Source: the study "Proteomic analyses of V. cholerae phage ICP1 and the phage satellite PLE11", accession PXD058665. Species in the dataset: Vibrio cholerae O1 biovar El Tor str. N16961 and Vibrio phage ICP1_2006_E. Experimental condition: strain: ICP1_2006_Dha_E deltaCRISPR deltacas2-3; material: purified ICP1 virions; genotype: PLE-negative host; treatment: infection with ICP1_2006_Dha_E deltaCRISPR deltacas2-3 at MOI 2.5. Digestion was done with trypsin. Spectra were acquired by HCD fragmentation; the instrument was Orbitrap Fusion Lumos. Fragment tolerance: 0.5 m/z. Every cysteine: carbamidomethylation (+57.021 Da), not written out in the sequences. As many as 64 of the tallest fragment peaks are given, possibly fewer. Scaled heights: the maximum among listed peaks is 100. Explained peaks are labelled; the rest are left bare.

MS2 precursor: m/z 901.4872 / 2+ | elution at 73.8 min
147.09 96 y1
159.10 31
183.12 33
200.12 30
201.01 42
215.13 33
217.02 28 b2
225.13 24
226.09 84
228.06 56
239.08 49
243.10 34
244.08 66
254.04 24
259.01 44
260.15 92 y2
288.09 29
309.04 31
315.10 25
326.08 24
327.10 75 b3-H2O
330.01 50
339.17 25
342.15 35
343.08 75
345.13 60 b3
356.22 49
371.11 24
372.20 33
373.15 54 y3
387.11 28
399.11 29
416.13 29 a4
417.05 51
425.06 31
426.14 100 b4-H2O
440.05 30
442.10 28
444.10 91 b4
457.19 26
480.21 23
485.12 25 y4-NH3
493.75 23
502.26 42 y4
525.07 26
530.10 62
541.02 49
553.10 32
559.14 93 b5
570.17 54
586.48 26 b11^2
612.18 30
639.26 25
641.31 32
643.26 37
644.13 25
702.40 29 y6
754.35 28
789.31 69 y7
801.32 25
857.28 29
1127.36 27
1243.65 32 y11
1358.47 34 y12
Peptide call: TDKVDVQNLSAEELLK (firm, 99%)
Mods: none
Calculated monoisotopic mass: 1800.9469 Da
Protein: Uncharacterized protein ORF124 (ORF124, F1D1E7)
Position in protein: 202-217
Precursor neutral mass: 1800.960 Da
Residues whose order the peaks leave open: T1-D2, V6-L9